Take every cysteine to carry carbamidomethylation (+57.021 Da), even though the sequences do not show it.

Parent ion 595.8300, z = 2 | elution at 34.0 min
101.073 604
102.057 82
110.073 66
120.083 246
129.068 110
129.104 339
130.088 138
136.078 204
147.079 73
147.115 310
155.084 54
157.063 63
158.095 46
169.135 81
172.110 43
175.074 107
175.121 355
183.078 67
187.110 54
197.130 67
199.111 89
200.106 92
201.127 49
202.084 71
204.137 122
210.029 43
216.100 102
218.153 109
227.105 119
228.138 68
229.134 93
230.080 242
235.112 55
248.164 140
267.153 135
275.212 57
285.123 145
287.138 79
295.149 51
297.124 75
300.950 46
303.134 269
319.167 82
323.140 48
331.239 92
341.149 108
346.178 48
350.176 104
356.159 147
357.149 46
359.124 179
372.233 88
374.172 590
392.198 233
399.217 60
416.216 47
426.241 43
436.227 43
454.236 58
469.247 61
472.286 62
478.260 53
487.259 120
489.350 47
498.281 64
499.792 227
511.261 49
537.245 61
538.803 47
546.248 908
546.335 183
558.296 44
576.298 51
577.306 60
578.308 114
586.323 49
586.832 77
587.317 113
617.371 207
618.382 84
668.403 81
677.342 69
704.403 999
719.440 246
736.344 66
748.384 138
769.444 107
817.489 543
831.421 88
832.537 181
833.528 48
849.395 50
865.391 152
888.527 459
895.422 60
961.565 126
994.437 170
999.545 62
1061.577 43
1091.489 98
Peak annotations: imm Q (101.073), y1-H2O (129.104), y1-NH3 (130.088), a2 (147.079), y1 (147.115), b2-H2O (157.063), b2 (175.074), y2-NH3 (201.127), y2 (218.153), b3-H2O (285.123), SQA internal (287.138), b3 (303.134), y3 (331.239), a4 (346.178), b4-H2O (356.159), b4-NH3 (357.149), b4 (374.172), b5-H2O (469.247), b5 (487.259), y10-H2O^2+ (499.792), y5 (546.335), prec-H2O^2+ (586.832), prec-NH3^2+ (587.317), y6 (617.371), y7 (704.403), y8 (817.489), y9 (888.527)
Best match: SSQAISASQLAK [confident, 99%]
Mods: none; Formula: C49H87N15O19; Theoretical neutral mass: 1189.6303 Da; Mass error: +12.7 ppm; Matched intensity: 45%; Protein match: Transcription repressor NadR (RAK27_15800, A0AAW9JTE0); Order taken from the database: S8-Q9
Another precursor seems to contribute: NDELTETLKK/2 at m/z 595.83, with b2 (230.080), y2 (275.212), b3 (359.124), y4 (489.350), y6 (719.440), y8 (961.565)

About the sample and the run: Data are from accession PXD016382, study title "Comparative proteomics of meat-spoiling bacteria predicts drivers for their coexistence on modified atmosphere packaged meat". Conditions of this sample: material: bacterial cells; medium: meat simulation medium; time: exponential growth phase. Digestion was done with trypsin. The fragmentation method was HCD, and the measurements were made on Q Exactive HF-X.